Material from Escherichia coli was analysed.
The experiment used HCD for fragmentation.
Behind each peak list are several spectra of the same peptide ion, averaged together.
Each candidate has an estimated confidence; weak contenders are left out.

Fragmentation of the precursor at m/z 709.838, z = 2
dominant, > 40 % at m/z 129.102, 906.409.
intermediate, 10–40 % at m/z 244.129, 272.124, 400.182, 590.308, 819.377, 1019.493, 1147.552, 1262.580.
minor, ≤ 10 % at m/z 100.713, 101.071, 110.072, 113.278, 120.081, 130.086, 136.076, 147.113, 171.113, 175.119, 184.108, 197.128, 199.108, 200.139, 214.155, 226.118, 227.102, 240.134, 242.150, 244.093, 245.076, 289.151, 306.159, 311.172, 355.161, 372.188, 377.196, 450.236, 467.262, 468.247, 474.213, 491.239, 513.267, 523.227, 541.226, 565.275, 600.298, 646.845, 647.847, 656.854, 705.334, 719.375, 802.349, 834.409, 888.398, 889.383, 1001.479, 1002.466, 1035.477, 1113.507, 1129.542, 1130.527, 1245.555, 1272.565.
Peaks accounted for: 175.119 (y1 +R), 306.159 (y2 +M), 377.196 (y3 +A), 491.239 (y4 +N), 590.308 (y5 +V), 705.334 (y6 +D), 819.377 (y7 +N), 906.409 (y8 +S), 1019.493 (y9 +L), 1147.552 (y10 +Q), 1262.580 (y11 +D), 272.124 (b2 +[Carbamidomethyl]-VD), 400.182 (b3 +Q), 513.267 (b4 +L), 600.298 (b5 +S), 1113.507 (b10), 474.213 (y4-NH3), 802.349 (y7-NH3), 888.398 (y8-H2O), 889.383 (y8-NH3), 1001.479 (y9-H2O), 1002.466 (y9-NH3), 1129.542 (y10-H2O), 1130.527 (y10-NH3), 565.275 (y10-H2O^2), 1245.555 (y11-NH3), 129.102 (a1), 244.129 (a2), 372.188 (a3), 214.155 (internal QL-CO), 242.150 (internal QL), 244.093 (internal DQ), 101.071 (immonium Q)
Sequences that fit:
#1 [Carbamidomethyl]-VDQLSNDVNAMR (very strong)
PTMs: carbamidomethylation on the N-terminus
Molecular formula: C56H95N19O22S
Theoretical neutral mass: 1417.6620 Da
Organism: Escherichia coli